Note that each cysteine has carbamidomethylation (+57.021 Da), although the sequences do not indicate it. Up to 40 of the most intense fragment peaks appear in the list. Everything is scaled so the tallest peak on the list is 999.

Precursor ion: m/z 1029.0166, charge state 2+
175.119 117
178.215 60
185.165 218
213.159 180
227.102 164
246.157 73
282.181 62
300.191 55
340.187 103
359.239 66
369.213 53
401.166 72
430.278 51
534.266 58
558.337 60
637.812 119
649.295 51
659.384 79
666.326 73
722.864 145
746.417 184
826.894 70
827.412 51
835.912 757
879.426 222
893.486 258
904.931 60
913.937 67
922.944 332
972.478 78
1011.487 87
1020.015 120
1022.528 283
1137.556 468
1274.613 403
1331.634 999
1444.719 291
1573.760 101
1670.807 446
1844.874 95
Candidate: LVSSPELGHDEFSTQALAR 99%
Modifications: none
Chemical formula: C89H141N25O31
Calculated monoisotopic mass: 2056.0225 Da
Precursor mass error: -1.9 ppm
Share of listed intensity explained: 95%
Backbone bonds with an ion: 18 of 18
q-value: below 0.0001
Source protein: Spectrin beta chain, non-erythrocytic 2 (SPTBN2, O15020)
Position in protein: 769-787
Protein's organism: Homo sapiens
Order not fixed by the main ion series: none
Annotated peaks:
175.119: y1
246.157: y2
359.239: y3
430.278: y4
558.337: y5
659.384: y6
746.417: y7
893.486: y8
1022.528: y9
1137.556: y10
1274.613: y11
637.812: y11++
1331.634: y12
666.326: y12++
1444.719: y13
722.864: y13++
1573.760: y14
1670.807: y15
835.912: y15++
879.426: y16++
1844.874: y17
922.944: y17++
972.478: y18++
213.159: b2
300.191: b3
913.937: y17-H2O++
282.181: b3-H2O
369.213: b4-H2O
185.165: a2
1020.015: parent-H2O++
227.102: internal-PE
340.187: internal-PEL
401.166: internal-SSPE
534.266: internal-PELGH
649.295: internal-PELGHD

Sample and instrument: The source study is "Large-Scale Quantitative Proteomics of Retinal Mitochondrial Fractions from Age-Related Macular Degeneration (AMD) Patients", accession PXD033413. The sample was obtained from Homo sapiens. Experimental condition: material: retinal pigment epithelium, organelle-enriched fraction; clinical group: early AMD (Minnesota Grading System stage 2). Proteolysis was carried out with trypsin. Spectra were acquired on Orbitrap Fusion Lumos.